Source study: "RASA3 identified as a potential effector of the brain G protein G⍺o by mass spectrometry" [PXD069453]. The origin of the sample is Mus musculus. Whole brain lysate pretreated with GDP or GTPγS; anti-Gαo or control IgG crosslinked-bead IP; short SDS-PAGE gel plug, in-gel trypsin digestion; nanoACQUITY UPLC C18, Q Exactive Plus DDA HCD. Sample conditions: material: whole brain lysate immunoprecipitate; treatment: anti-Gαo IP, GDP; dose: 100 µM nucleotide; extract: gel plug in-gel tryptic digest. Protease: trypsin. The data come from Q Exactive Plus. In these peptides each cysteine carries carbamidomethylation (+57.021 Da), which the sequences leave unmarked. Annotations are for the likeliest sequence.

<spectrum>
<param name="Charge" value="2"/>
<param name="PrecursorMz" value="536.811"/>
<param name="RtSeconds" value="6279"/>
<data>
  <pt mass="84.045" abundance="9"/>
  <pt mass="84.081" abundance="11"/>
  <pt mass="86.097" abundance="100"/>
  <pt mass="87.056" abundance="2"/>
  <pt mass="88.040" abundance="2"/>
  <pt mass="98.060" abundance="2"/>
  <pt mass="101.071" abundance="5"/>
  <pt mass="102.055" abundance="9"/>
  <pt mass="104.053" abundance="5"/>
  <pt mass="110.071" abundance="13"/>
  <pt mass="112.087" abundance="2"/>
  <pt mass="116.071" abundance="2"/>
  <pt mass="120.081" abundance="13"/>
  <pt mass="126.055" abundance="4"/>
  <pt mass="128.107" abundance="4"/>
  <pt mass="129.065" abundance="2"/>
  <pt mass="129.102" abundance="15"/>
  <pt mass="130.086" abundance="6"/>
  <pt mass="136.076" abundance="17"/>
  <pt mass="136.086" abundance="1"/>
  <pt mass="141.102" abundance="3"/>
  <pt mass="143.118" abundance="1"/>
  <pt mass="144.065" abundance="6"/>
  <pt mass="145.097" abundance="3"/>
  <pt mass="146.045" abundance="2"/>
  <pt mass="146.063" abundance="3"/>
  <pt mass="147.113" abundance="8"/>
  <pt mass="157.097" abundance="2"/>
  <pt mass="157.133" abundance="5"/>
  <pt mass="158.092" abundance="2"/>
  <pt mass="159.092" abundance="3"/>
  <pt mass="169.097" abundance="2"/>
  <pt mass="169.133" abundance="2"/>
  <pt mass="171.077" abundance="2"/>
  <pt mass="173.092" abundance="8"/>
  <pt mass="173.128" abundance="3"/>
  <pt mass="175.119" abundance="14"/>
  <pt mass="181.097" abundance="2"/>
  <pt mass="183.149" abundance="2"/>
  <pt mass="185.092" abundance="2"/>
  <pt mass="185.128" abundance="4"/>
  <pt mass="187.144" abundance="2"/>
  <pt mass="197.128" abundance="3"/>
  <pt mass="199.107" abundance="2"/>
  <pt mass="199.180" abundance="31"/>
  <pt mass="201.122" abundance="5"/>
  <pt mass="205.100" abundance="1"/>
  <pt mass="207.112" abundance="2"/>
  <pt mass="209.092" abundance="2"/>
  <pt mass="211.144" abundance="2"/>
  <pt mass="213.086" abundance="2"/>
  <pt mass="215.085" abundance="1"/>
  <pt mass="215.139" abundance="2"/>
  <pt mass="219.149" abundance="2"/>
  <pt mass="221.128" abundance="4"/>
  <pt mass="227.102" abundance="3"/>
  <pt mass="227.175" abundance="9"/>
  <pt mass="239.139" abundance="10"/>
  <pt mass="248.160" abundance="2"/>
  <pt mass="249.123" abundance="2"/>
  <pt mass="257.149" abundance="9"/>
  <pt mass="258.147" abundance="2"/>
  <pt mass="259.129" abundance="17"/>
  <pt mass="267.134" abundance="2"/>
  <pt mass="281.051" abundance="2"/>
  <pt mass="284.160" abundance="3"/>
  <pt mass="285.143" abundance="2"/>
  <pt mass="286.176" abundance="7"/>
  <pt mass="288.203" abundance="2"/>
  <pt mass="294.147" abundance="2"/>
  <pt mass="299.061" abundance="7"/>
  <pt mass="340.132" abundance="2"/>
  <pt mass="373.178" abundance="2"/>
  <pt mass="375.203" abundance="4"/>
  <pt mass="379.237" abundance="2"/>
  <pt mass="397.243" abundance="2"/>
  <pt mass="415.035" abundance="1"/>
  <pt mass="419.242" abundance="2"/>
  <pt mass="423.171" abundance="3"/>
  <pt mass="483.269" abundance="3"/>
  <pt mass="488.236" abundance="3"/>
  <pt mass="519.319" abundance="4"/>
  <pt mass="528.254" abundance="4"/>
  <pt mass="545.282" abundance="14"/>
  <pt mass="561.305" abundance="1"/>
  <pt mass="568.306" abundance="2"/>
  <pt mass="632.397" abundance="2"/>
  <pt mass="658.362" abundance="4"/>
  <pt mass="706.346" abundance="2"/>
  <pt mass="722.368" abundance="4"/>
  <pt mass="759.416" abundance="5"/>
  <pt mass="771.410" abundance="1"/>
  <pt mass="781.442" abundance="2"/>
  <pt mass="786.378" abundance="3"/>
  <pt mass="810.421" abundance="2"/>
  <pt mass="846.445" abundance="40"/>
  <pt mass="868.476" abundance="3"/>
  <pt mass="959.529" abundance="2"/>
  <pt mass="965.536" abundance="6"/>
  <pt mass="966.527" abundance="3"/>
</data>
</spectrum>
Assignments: 175.119 y1 +R, 545.282 y4 +PSW, 658.362 y5 +L, 759.416 y6 +T, 846.445 y7 +S, 959.529 y8 +I, 227.175 b2 +II, 158.092 y1-NH3, 528.254 y4-NH3, 397.243 b4-H2O, 199.180 a2, 86.097 immonium L/I, 112.087 immonium R-NH3, 159.092 immonium W
Ranked matches:
1) IISTLPSWR, 0.99
Mods: none | Chemical formula: C50H81N13O13 | Share of listed intensity explained: 40% | Backbone bonds with an ion: 6 of 8 | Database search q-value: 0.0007 | Species: Mus musculus | Measured neutral mass: 1071.607 Da